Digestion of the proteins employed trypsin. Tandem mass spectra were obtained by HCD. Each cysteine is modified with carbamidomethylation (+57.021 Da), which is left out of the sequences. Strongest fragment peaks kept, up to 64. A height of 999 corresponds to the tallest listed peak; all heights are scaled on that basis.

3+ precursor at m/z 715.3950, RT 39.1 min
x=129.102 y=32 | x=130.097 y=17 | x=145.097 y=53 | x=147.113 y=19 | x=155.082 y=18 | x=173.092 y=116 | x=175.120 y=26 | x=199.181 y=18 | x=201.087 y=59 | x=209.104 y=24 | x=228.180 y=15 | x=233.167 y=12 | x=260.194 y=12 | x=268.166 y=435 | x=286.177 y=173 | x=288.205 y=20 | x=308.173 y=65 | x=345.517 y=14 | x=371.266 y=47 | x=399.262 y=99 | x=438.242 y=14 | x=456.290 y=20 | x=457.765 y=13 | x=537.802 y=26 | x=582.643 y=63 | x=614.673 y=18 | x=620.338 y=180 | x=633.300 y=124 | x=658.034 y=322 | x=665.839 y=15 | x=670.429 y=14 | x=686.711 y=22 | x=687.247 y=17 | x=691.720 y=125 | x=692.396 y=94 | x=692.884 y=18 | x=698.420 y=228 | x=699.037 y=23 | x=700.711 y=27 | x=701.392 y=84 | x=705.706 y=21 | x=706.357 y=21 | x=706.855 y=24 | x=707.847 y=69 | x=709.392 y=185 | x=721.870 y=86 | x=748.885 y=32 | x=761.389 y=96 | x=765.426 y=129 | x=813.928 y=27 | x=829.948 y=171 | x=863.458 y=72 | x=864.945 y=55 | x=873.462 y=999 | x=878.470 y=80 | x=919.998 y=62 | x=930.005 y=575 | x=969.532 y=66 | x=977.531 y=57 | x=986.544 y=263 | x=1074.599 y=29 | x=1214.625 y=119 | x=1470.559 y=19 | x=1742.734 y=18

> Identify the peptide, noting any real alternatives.
#1 ATIISEQQAKSLLKNENTR (prob. 99%)

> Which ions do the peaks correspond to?
175.120 y1
633.300 y5
761.389 y6
1074.599 y9
537.802 y9²⁺
701.392 y12²⁺
765.426 y13²⁺
829.948 y14²⁺
873.462 y15²⁺
930.005 y16²⁺
620.338 y16³⁺
986.544 y17²⁺
658.034 y17³⁺
691.720 y18³⁺
173.092 b2
286.177 b3
399.262 b4
692.396 b13²⁺
692.884 y12-NH3²⁺
864.945 y15-NH3²⁺
977.531 y17-H2O²⁺
155.082 b2-H2O
268.166 b3-H2O
145.097 a2
371.266 a4
709.392 precursor-H2O³⁺